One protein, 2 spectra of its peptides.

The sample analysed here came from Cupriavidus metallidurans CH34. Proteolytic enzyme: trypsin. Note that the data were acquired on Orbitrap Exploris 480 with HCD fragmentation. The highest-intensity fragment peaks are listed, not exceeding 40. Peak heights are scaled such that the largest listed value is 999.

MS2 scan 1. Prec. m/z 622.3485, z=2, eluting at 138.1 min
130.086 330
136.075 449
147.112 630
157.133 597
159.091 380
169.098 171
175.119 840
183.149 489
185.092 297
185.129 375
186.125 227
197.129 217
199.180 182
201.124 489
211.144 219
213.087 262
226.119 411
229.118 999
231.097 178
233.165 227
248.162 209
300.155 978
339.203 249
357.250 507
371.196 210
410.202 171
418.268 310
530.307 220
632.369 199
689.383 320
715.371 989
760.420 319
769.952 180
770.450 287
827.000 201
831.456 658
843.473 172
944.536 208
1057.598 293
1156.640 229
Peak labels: y1-NH3 = 130.086, y1 = 147.112, a2 = 201.124, b2 = 229.118, y2 = 248.162, b3 = 300.155, y4 = 418.268, y6 = 632.369, y7 = 689.383, y8 = 760.420, y9 = 831.456, y10 = 944.536
Potential peptides: {"IDAIAAGVDGLTK": "high"}

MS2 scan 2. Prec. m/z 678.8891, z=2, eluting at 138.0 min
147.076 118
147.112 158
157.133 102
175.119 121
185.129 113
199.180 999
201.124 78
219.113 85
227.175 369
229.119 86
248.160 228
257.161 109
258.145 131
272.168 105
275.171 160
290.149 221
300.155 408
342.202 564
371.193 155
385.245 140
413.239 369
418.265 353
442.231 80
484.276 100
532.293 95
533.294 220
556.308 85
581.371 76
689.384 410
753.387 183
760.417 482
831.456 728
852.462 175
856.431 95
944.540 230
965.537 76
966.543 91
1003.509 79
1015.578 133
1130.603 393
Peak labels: y1 = 147.112, int AI-CO = 157.133, int AI = 185.129, a2 = 199.180, int ID-CO = 201.124, b2 = 227.175, int ID = 229.119, y2 = 248.160, int IDA = 300.155, b3 = 342.202, int DAIA = 371.193, a4 = 385.245, b4 = 413.239, y4 = 418.265, y5 = 533.294, y7 = 689.384, y8 = 760.417, y9 = 831.456, y10 = 944.540, y11 = 1015.578, y12 = 1130.603
Potential peptides: {"LIDAIAAGVDGLTK": "high"}

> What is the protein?
Histone-like DNA-binding protein (HU) (hup, Q1LHG6).

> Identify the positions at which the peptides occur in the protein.
LIDAIAAGVDGLTK (6-19), IDAIAAGVDGLTK (7-19).

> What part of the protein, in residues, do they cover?
14 of 92 residues (15%).